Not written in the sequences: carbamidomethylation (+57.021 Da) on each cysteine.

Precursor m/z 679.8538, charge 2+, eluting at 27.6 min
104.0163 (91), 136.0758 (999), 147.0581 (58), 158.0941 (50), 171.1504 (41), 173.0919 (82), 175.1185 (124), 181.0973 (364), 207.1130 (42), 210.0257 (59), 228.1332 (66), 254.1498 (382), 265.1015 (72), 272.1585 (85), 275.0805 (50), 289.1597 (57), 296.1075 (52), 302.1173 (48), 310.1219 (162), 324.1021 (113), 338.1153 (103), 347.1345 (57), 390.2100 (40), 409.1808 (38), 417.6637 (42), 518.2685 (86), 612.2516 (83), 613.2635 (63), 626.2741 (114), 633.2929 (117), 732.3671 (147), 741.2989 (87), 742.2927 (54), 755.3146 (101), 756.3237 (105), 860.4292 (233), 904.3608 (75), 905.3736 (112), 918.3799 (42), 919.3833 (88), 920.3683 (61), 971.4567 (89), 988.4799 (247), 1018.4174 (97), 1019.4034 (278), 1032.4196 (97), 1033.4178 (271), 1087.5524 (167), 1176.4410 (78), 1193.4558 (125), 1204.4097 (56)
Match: ATVVQQVDQTNR 0.99
Formula: C55H95N19O21; Calculated mass: 1357.6950 Da; Error: -1.4 ppm; Share of listed intensity explained: 30%; Cleavages seen: 10 of 11; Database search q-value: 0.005; From protein: Duffy binding-like merozoite surface protein (PF3D7_1035700, Q8IJ52); Position in protein: 495-506; Protein's organism: Plasmodium falciparum; Residues whose order the peaks leave open: A1-T2
Ion assignments:
y1-NH3: 158.09
b2: 173.09
y1: 175.12
b3-H2O: 254.15
b3: 272.16
y2: 289.16
y3: 390.21
y4: 518.27
y5: 633.29
y6: 732.37
y7: 860.43
y8-NH3: 971.46
y8: 988.48
y9: 1087.55

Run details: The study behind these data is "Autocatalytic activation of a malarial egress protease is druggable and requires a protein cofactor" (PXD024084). Sample species: Plasmodium falciparum 3D7. The peptides result from digestion with trypsin. The spectra come from Orbitrap Fusion Lumos, and fragmentation was by HCD.